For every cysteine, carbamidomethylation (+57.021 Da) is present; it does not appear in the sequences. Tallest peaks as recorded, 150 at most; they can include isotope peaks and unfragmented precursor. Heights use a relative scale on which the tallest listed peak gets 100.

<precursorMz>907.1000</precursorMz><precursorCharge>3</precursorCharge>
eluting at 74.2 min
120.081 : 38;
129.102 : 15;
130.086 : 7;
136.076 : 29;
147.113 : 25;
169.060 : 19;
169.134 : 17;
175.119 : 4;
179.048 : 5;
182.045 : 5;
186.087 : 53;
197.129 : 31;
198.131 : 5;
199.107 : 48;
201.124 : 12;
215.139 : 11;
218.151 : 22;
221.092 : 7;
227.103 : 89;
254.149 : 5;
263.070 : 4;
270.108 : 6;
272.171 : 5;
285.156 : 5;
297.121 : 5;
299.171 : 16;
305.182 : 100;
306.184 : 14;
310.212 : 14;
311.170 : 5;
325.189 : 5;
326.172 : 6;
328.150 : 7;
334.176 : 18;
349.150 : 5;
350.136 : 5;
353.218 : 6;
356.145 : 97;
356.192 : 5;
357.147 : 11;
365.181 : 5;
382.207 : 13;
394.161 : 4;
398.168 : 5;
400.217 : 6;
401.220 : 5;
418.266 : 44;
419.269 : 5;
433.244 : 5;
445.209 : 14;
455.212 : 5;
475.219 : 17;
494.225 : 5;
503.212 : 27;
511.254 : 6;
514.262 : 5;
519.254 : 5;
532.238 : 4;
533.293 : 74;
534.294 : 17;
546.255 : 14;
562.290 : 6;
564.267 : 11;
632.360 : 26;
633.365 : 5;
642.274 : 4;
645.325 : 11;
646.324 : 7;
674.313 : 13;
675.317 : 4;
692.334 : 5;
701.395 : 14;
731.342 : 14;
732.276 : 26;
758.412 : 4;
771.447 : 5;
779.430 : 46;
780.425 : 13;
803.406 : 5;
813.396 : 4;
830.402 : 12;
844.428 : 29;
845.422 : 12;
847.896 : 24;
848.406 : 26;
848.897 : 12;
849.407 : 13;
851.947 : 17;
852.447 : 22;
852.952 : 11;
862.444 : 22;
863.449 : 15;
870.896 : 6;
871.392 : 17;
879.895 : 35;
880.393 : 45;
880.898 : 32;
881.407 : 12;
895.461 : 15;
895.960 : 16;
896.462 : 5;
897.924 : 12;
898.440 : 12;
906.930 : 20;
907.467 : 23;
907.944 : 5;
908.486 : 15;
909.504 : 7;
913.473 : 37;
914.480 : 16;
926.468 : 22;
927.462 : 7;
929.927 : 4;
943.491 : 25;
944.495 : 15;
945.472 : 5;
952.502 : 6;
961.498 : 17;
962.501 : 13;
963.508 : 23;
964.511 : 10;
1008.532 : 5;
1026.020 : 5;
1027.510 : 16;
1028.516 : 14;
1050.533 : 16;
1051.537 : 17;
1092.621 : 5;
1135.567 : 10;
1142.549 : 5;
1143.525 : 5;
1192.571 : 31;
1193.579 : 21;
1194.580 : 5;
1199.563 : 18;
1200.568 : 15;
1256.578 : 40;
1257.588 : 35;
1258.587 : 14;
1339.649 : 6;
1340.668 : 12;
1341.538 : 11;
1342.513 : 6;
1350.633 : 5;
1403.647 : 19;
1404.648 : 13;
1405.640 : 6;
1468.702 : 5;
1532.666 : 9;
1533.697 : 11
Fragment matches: y1 +K 147.11 | y2 +A 218.15 | y3 +S 305.18 | y4 +I 418.27 | y5 +D 533.29 | y6 +V 632.36 | y7 +F 779.43 | y8 +M[+15.9949] 926.47 | y9 +T 1027.51 | y9++ 514.26 | y10 +D 1142.55 | y11 +G 1199.56 | y12 +G 1256.58 | y13 +F 1403.65 | y16++ +PEE 879.90 | b2 +GQ 186.09 | b3 +L 299.17 | b4 +T 400.22 | b6 +EY 692.33 | b8 +GL 862.44 | b9 +V 961.50 | y1-H2O 129.10 | y1-NH3 130.09 | y2-NH3 201.12 | y9-CH4SO 963.51 | y11-CH4SO 1135.57 | y12-CH4SO 1192.57 | y13-CH4SO 1339.65 | y14-CH4SO 1468.70 | y16-CH4SO++ 847.90 | y16-H2O++ 870.90 | y16-NH3++ 871.39 | b2-NH3 169.06 | b4-H2O 382.21 | b5-H2O 511.25 | b6-H2O 674.31 | b7-H2O 731.34 | b8-H2O 844.43 | b9-H2O 943.49 | int. VP-CO 169.13 | int. VP 197.13 | int. PE-CO 199.11 | int. LT 215.14 | int. YG 221.09 | int. PE 227.10 | int. LVP 310.21 | int. VPE 326.17 | int. YGL 334.18 | int. EYG 350.14 | int. PEE 356.15 | int. TEY 394.16 | int. YGLV 433.24 | int. VPEE 455.21 | int. PEEF 503.21 | F immonium 120.08 | Y immonium 136.08 | int. VP iso1 198.13 | y3 iso1 306.18 | int. PEE iso1 357.15 | y4 iso1 419.27 | y5 iso1 534.29 | y6 iso1 633.37 | b6-H2O iso1 675.32 | y7 iso1 780.43 | b8-H2O iso1 845.42 | y16-CH4SO++ iso1 848.41 | y16-CH4SO++ iso2 848.90 | y16-CH4SO++ iso3 849.41 | b8 iso1 863.45 | y16++ iso1 880.39 | y16++ iso2 880.90 | y16++ iso3 881.41 | y8 iso1 927.46 | b9-H2O iso1 944.50 | b9 iso1 962.50 | y9-CH4SO iso1 964.51 | y9 iso1 1028.52 | y12-CH4SO iso1 1193.58 | y12-CH4SO iso2 1194.58 | y11 iso1 1200.57 | y12 iso1 1257.59 | y12 iso2 1258.59 | y13 iso1 1404.65 | y13 iso2 1405.64
Assignment: GQLTEYGLVPEEFGGDTM[+15.9949]FVDISAK, probability 99%
Formula: C121H183N27O42S | Precursor mass error: +1.7 ppm | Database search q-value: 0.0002 | Source protein: Translation initiation factor IF-2 (infB, P9WKK1) | Location: 523-547 | Organism: Mycobacterium tuberculosis | Observed mass: 2718.278 Da | Order not fixed by the main ion series: G1-Q2, E5-Y6, G7-L8, P10-E12

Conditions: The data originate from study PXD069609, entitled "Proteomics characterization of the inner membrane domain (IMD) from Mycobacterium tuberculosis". Origin (species): Mycobacterium tuberculosis TBR27. Conditions of this sample: material: inner membrane domain fraction; medium: Middlebrook 7H9 with OADC. The protease used was trypsin. Which instrument? Q Exactive.